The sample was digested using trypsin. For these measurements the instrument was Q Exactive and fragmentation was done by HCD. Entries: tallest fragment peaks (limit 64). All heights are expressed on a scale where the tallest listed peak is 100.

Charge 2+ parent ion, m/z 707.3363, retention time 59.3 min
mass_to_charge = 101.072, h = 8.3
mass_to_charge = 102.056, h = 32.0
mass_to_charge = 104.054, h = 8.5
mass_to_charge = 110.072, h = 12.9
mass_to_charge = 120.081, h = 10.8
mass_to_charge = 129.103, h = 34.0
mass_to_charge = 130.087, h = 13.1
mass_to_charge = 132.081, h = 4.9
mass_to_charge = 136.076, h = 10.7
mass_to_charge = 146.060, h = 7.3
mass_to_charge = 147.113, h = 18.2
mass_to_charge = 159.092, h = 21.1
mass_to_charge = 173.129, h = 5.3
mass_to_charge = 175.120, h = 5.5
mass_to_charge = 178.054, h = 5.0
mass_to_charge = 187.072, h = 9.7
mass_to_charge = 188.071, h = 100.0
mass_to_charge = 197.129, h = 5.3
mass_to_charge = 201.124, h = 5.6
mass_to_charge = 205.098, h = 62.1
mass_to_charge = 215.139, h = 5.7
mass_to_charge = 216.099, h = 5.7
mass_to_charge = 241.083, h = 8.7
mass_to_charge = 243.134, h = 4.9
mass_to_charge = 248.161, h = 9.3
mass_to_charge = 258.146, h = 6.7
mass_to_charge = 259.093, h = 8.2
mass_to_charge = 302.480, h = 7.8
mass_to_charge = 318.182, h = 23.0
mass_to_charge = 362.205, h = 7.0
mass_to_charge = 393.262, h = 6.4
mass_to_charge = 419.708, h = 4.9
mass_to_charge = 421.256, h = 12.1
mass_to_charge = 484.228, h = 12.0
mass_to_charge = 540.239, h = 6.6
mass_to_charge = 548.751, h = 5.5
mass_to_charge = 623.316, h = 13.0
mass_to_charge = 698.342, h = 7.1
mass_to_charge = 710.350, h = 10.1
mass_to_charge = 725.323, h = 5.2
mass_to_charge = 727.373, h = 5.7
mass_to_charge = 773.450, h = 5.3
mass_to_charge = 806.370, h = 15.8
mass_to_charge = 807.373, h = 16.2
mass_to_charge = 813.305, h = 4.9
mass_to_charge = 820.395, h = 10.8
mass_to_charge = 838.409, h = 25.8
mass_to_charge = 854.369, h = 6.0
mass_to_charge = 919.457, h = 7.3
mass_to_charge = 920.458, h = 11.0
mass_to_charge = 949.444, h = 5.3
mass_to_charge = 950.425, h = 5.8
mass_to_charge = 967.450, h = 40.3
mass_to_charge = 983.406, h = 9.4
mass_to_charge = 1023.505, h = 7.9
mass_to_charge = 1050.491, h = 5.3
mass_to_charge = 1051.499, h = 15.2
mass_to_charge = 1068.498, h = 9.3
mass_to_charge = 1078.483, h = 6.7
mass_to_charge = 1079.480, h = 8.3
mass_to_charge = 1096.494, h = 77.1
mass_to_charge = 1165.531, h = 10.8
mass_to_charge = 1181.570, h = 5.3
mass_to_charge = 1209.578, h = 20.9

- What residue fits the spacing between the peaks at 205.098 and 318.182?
  The gap is 113.084, which matches leucine or isoleucine (L/I), residue mass 113.084.

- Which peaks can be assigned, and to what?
  * 205.098 = y1+ +W
* 318.182 = y2+ +L
* 421.256 = b4+
* 623.316 = b6+ +SD
* 710.350 = b7+ +S
* 838.409 = b8+ +Q
* 419.708 = b8++
* 967.450 = b9+ +E
* 484.228 = b9++
* 1096.494 = b10+ +E
* 548.751 = b10++
* 1209.578 = b11+ +L
* 820.395 = b8-H2O+
* 949.444 = b9-H2O+
* 950.425 = b9-NH3+
* 1078.483 = b10-H2O+
* 540.239 = b10-NH3++
* 393.262 = a4+
* 1068.498 = a10+
* 215.139 = EL-CO internal
* 216.099 = SQ internal
* 241.083 = EE-H2O internal
* 243.134 = EL internal
* 259.093 = EE internal
* 101.072 = imm. Q
* 102.056 = imm. E
* 110.072 = imm. H
* 159.092 = imm. W
* 1079.480 = b10-H2O+ iso1

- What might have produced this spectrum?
  IGLHSDSQEELW (secure)

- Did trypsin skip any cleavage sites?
  None were missed.

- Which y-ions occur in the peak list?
  y1 and y2.

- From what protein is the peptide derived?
  Collagen alpha-1(XVII) chain (COL17A1, Q9UMD9), residues 538 to 549.